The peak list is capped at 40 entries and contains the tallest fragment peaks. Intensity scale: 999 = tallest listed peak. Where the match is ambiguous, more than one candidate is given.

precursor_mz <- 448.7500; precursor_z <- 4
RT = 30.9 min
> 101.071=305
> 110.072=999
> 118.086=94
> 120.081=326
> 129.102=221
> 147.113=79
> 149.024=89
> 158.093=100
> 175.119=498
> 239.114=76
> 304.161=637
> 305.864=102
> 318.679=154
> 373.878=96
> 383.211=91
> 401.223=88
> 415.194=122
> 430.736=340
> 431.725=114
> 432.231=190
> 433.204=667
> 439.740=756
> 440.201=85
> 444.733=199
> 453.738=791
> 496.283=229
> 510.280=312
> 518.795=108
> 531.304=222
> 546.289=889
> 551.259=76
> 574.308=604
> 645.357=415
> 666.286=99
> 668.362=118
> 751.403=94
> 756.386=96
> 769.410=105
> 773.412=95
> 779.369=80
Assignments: 110.072 [imm H] | 546.289 [y4] | 453.738 [b7^2+] | 433.204 [y3] | 304.161 [y2] | 574.308 [b9^2+] | 175.119 [y1] | 645.357 [y5] | 120.081 [imm F] | 510.280 [b8^2+] | 101.071 [imm Q] | 531.304 [b4] | 444.733 [b7-H2O^2+] | 432.231 [b3] | 415.194 [y3-H2O] | 668.362 [b5] | 769.410 [b6] | 158.093 [y1-NH3] | 756.386 [y6-NH3] | 773.412 [y6] | 751.403 [b6-H2O] | 383.211 [b9^3+] | 239.114 [internal-HT]
ID: RFQVHTHLQVIEER
Probability correct: 0.99
Mods: none; Error: +9.4 ppm; Explained intensity: 74%; Protein match: Amyloid beta precursor like protein 1 (APLP1, P51693); Position in protein: 446-459; Precursor neutral mass: 1790.971 Da; Order not shown by the fragments: R1-Q3

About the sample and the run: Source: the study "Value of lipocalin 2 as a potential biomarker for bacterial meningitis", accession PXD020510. The sample comes from Homo sapiens. Sample conditions: material: cerebrospinal fluid. The proteins had been digested by trypsin. Spectra were acquired on Q Exactive HF.